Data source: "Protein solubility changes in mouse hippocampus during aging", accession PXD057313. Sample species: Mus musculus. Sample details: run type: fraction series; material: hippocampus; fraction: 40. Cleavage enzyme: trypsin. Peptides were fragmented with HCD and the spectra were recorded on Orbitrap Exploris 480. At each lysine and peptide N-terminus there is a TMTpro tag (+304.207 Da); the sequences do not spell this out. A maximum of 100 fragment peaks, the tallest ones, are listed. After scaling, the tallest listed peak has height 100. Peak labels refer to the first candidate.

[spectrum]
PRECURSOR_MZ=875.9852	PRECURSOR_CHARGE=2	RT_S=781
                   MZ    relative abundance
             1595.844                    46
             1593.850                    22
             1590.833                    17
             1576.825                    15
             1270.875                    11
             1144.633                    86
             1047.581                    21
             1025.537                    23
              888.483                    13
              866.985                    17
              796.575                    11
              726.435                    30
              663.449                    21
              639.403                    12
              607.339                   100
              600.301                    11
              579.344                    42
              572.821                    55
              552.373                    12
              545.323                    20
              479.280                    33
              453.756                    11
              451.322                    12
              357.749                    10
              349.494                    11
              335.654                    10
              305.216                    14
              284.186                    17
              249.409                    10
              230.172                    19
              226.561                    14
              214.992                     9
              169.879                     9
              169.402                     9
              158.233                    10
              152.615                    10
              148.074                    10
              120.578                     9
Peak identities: 451.322 [y_1 +K] | 552.373 [y_2 +T] | 639.403 [y_3 +S] | 726.435 [y_4 +S] | 1047.581 [y_7 +PSH] | 1144.633 [y_8 +P] | 572.821 [y_8++] | 479.280 [b_2 +SS] | 607.339 [b_3 +Q] | 888.483 [b_6 +PPS] | 1025.537 [b_7 +H] | 600.301 [b_9++ +SS] | 579.344 [a_3] | 866.985 [parent-H2O++] | 305.216 [intact tag]
Possible identities:
- SSQPPSHSSTK	99%
Modified residues: only the fixed ones
Cleavages seen: 8 of 10
Measured neutral mass: 1749.956 Da
Order not shown by the fragments: S1-S2, P5-S6